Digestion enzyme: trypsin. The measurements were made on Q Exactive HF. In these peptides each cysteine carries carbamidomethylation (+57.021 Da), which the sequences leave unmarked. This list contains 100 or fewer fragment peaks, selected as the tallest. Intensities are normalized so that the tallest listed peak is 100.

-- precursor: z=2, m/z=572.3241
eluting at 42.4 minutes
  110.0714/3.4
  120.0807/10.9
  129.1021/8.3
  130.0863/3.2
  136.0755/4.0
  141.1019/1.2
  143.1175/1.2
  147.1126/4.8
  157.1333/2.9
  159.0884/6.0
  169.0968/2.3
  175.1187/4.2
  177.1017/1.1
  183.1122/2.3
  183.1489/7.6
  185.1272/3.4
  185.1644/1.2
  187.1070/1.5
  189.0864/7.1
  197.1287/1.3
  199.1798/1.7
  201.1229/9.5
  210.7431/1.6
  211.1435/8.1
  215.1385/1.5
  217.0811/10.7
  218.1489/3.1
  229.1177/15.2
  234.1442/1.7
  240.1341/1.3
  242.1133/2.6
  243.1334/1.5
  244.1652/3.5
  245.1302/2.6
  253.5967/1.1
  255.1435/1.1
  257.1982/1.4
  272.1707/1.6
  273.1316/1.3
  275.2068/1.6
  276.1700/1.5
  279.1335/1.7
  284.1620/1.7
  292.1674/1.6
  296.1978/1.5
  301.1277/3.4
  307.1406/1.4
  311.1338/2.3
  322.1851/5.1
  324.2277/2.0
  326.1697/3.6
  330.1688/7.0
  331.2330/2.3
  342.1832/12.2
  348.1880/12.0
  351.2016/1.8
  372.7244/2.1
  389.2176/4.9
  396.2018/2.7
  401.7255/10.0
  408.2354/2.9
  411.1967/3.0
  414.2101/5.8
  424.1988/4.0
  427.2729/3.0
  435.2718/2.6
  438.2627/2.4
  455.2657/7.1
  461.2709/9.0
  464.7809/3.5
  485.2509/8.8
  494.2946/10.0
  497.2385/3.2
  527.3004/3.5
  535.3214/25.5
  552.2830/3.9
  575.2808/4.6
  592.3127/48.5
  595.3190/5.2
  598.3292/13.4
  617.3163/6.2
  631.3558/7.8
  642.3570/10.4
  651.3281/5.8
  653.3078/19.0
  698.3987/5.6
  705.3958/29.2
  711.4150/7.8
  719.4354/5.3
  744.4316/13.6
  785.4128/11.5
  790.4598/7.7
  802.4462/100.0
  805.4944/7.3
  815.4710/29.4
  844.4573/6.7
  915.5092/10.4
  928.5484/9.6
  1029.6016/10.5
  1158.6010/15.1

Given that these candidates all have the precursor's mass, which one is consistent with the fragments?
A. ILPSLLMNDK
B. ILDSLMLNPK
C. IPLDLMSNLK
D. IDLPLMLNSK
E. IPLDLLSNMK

D
Ion matches (b and y): 2 for A, 4 for B, 6 for C, 9 for D and 5 for E.

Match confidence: 0.99
Ions assigned:
- y1, 147.11
- y2, 234.14
- y3, 348.19
- y4, 461.27
- y5, 592.31
- y6, 705.40
- y7, 802.45
- y7²⁺, 401.73
- b2, 229.12
- y1-H2O, 129.10
- y1-NH3, 130.09
- y5-NH3, 575.28
- a2, 201.12
- internal LPL, 324.23
- internal DLP, 326.17
- internal PLM, 342.18
- internal LPLM, 455.27